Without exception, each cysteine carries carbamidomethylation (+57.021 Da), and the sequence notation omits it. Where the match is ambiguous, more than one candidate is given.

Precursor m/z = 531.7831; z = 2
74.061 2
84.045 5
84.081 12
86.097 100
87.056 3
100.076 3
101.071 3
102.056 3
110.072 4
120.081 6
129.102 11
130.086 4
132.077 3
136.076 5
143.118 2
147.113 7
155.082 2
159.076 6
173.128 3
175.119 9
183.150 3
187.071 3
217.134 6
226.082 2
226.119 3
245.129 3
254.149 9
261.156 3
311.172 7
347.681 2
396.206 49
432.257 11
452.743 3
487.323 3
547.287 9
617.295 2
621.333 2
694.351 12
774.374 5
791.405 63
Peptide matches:
1. ASIPFDKER	confident, 99%
Modified residues: none
Formula: C47H75N13O15
Theoretical neutral mass: 1061.5506 Da
Bonds covered: 6 of 8
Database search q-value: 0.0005
Species: Anaerostipes caccae
Measured neutral mass: 1061.552 Da
Stretches of unproven order: A1-S2, K7-E8
Ion assignments:
86.10  Imm-L/I
791.41  y6
396.21  y6++
84.08  Imm-K-NH3
694.35  y5
432.26  y3
254.15  b3-H2O
547.29  y4
175.12  y1
159.08  b2
217.13  int. PF-CO
120.08  Imm-F
774.37  y6-NH3
84.05  Imm-E-H2O
102.06  Imm-E
452.74  y7++
245.13  int. PF
347.68  y5++
617.30  int. PFDKE

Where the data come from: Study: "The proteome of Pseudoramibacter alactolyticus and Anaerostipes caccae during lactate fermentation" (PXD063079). The study covers Anaerostipes caccae and Pseudoramibacter alactolyticus. Conditions of this sample: material: cells; time: mid-exponential phase. Proteolysis was carried out with trypsin. MS/MS on Q Exactive, fragmentation by HCD.